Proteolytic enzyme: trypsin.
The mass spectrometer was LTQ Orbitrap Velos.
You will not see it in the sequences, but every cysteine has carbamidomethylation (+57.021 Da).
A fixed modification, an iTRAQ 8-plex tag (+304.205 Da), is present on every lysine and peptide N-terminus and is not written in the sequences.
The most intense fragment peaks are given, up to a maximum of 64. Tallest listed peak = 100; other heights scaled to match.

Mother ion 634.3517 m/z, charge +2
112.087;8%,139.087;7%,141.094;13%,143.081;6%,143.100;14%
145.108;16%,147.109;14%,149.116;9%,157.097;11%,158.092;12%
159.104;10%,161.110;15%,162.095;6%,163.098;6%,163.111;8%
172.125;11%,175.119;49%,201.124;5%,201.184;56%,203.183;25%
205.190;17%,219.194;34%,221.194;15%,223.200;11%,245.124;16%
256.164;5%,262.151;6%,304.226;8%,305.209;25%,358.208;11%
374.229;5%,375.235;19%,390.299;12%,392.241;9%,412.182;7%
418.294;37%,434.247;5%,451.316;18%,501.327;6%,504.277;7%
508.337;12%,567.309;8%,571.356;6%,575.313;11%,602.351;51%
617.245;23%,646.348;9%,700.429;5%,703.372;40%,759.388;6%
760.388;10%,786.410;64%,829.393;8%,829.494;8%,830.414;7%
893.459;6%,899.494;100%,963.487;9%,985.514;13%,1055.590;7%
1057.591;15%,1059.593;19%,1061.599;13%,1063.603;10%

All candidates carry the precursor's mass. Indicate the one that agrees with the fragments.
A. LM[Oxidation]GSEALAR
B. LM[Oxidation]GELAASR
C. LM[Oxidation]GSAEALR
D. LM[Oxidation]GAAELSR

Best fit: D

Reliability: 99%
Marked peaks: 175.119 y1, 262.151 y2, 375.235 y3, 504.277 y4, 575.313 y5, 646.348 y6, 703.372 y7, 418.294 b1, 893.459 b6, 158.092 y1-NH3, 245.124 y2-NH3, 358.208 y3-NH3, 786.410 y8-CH4SO, 700.429 b5-CH4SO, 390.299 a1, 602.351 parent-CH4SO++, 112.087 immonium R-NH3